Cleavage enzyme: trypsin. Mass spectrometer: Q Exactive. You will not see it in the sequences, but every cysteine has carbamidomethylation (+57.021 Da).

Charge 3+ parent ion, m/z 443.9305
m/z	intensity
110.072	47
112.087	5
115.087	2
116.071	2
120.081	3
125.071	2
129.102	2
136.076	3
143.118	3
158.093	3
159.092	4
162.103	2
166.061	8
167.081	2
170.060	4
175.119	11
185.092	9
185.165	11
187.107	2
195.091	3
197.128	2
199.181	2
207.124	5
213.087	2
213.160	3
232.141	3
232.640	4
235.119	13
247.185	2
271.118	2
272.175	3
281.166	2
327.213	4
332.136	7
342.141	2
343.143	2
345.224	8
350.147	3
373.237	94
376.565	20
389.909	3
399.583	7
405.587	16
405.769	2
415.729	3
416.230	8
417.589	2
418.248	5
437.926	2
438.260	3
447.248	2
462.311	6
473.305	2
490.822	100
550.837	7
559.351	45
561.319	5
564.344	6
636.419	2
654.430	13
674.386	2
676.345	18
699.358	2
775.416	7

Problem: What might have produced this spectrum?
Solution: DPHGIRPLVLGR - 99%

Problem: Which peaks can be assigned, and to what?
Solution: 490.82 [y9++], 373.24 [y10+++], 110.07 [immonium H], 559.35 [y10++], 405.59 [y11+++], 235.12 [int(PH)], 654.43 [y6], 185.17 [int(LV-CO)], 175.12 [y1], 185.09 [a2], 345.22 [y3], 332.14 [b3-H2O], 550.84 [y10-NH3++], 462.31 [y8++], 112.09 [immonium R-NH3], 207.12 [int(PH-CO)], 327.21 [y3-H2O], 158.09 [y1-NH3], 213.16 [int(LV)], 350.15 [b3], 232.14 [y2], 438.26 [parent-H2O+++ M+1], 213.09 [b2], 405.77 [y7++], 437.93 [parent-H2O+++]